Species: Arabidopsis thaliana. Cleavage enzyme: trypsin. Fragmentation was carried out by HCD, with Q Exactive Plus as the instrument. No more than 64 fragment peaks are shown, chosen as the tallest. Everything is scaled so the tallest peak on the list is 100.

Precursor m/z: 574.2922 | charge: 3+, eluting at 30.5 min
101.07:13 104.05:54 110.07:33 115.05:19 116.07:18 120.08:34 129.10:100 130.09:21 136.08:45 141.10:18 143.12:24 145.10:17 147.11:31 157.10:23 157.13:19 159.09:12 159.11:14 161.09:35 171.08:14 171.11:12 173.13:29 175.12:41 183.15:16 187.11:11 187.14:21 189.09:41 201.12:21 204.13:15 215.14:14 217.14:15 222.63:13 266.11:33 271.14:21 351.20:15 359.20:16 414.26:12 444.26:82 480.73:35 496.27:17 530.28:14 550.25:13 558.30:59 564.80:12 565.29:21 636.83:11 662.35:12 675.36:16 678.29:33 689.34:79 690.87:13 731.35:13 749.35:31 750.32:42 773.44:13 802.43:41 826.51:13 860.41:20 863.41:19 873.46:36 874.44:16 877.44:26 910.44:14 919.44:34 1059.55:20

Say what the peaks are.
444.26 = y4; 689.34 = y6; 558.30 = y5; 104.05 = imm. M; 802.43 = y7; 175.12 = y1; 189.09 = b2; 873.46 = y8; 161.09 = a2; 919.44 = b9; 271.14 = y5-NH3^2; 1059.55 = y10; 530.28 = y10^2; 171.08 = b2-H2O; 222.63 = y4^2

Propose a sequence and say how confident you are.
TSSSGK[GG]SVAIMNPATR, high

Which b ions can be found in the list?
b2 and b9.

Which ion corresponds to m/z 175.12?
It is y1 at m/z 175.12: the last residue (R), charge 1+.

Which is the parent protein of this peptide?
NADP-dependent glyceraldehyde-3-phosphate dehydrogenase (ALDH11A3, Q1WIQ6), residues 26 to 41; the same sequence is also encoded elsewhere (other genes: 2).